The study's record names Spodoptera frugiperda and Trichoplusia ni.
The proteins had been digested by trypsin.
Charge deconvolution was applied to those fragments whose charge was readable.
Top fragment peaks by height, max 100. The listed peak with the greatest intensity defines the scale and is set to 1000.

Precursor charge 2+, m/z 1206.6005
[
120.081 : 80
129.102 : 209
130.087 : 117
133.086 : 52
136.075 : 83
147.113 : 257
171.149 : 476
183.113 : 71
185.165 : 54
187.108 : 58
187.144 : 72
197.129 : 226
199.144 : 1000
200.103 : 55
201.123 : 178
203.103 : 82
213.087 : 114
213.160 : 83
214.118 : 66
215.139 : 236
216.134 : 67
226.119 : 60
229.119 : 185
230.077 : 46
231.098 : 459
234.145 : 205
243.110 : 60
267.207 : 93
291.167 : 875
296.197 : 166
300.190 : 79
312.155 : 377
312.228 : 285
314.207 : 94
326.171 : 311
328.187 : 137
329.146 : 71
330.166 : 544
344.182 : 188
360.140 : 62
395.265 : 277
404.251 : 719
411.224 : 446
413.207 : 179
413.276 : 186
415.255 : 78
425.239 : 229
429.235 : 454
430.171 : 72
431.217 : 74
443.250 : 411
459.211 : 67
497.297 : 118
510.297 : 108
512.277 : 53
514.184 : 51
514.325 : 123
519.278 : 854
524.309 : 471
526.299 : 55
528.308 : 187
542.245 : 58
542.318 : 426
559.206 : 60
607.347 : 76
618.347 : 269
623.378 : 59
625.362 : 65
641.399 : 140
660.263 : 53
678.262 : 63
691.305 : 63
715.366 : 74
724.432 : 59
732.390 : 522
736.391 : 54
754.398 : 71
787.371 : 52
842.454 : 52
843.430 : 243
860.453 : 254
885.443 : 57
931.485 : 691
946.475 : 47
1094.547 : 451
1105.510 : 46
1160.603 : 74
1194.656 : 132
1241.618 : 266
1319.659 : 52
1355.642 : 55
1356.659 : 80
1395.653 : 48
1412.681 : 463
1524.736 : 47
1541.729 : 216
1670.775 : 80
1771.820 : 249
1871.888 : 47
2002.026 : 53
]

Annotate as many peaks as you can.
147.113,y1
234.145,y2
291.167,y3
404.251,y4
519.278,y5
618.347,y6
732.390,y7
860.453,y8
931.485,y9
1094.547,y10
1241.618,y11
1412.681,y13
1541.729,y14
1670.775,y15
1771.820,y16
199.144,b2
312.228,b3
413.276,b4
542.318,b5
129.102,y1-H2O
130.087,y1-NH3
216.134,y2-H2O
715.366,y7-NH3
1395.653,y13-NH3
395.265,b4-H2O
524.309,b5-H2O
623.378,b6-H2O
171.149,a2
514.325,a5
183.113,int VT-H2O
185.165,int VI-CO
187.144,int IT-CO
197.129,int IT-H2O
200.103,int AQ
201.123,int VT
203.103,int TE-CO
213.087,int TE-H2O
213.160,int VI
214.118,int NV
215.139,int IT
229.119,int EV
231.098,int TE
243.110,int QN
296.197,int VIT-H2O
312.155,int TEV-H2O
314.207,int VIT
326.171,int ITE-H2O
328.187,int VDL
329.146,int NVD
330.166,int TEV
344.182,int ITE
360.140,int TEE
431.217,int TEVT
443.250,int VITE
459.211,int EVTE
120.081,F immonium
136.075,Y immonium

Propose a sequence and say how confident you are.
VVITEVTEEGNFYAQNVDLGSK (prob. 99%)

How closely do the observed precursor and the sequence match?
Calc. m/z 1206.6001, error +0.3 ppm.